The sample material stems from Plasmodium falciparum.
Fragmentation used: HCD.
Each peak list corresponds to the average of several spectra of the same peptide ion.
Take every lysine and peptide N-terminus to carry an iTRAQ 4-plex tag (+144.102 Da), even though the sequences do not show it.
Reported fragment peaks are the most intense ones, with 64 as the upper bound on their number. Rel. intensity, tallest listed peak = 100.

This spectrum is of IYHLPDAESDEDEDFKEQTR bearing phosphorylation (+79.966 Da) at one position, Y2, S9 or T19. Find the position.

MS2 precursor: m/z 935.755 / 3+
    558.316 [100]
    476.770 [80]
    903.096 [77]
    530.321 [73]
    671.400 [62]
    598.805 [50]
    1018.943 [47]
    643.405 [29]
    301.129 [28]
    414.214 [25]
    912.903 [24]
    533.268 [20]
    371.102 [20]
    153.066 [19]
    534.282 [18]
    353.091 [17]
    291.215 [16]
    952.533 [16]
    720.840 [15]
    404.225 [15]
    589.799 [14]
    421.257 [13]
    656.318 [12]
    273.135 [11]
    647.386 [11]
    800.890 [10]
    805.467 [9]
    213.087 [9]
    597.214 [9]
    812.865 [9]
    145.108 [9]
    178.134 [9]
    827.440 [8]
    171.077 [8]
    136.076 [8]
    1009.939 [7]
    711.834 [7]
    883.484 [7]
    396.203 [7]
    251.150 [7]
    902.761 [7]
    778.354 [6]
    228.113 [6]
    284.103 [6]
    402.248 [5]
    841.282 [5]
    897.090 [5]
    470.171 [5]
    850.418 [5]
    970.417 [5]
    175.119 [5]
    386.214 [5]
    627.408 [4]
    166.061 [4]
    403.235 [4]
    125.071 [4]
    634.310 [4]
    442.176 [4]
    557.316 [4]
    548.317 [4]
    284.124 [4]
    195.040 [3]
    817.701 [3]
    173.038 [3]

It is on S9, making the peptide IYHLPDAES[Phospho]DEDEDFKEQTR. The evidence from b2 at 421.257, b3 at 558.316 and b4 at 671.400 fits S9 and not Y2. With the modification on S9 there is a fit to y6^2 at 476.770, y7^2 at 534.282 and y8^2 at 598.805; with it on T19 there is not.

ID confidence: 0.99
Explained peaks:
558.316 b3
476.770 y6^2
903.096 prec-H3PO4^3
530.321 a3
671.400 b4
598.805 y8^2
1018.943 y16-H3PO4^2
643.405 a4
301.129 internal YH
414.214 internal YHL
912.903 y14-H3PO4^2
533.268 y4
534.282 y7^2
952.533 y6
720.840 y10^2
404.225 y3
589.799 y8-H2O^2
421.257 b2
656.318 y9^2
273.135 internal YH-CO
805.467 y5
213.087 internal PD
812.865 y12-H3PO4^2
145.108 whole tag
136.076 immonium Y
711.834 y10-H2O^2
883.484 b6
251.150 internal HL
778.354 y11^2
402.248 internal KE
970.417 y15-H3PO4^2
175.119 y1
386.214 y3-H2O
403.235 y5^2
634.310 b10-H3PO4^2
284.124 internal PDA